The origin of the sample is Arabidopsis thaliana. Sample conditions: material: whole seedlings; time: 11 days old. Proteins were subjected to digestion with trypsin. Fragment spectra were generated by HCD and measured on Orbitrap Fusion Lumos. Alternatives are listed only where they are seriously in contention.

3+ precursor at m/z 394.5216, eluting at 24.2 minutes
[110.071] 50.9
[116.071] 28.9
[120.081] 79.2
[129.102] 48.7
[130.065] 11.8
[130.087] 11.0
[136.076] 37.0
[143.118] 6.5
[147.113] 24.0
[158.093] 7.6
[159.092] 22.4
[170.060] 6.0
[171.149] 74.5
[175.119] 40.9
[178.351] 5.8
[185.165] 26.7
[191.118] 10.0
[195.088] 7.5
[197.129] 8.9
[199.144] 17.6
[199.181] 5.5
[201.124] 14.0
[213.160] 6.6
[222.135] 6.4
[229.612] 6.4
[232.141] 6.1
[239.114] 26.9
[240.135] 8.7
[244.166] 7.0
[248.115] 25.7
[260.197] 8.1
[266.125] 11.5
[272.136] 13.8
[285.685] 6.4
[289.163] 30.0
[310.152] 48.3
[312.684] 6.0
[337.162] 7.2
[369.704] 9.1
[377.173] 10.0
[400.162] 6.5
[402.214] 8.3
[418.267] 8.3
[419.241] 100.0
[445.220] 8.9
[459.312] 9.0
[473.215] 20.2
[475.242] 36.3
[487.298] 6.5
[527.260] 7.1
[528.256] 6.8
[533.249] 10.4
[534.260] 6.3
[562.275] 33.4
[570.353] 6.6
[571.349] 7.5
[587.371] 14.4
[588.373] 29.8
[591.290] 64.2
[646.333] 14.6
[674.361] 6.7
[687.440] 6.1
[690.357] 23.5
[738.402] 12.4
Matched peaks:
ion	m/z
y1	175.119
y2	289.163
y3	475.242
y4	562.275
b2	239.114
b3	310.152
b4	473.215
y1-NH3	158.093
y2-NH3	272.136
y3-NH3^2	229.612
a4	445.220
immonium H	110.071
immonium F	120.081
immonium Y	136.076
immonium W	159.092
Putative peptide: THAYFSWNR, probability 0.99
Calculated mass: 1180.5414 Da | Error: +1.3 ppm | Matched intensity: 37% | Backbone bonds with an ion: 7 of 8 | Precursor neutral mass: 1180.543 Da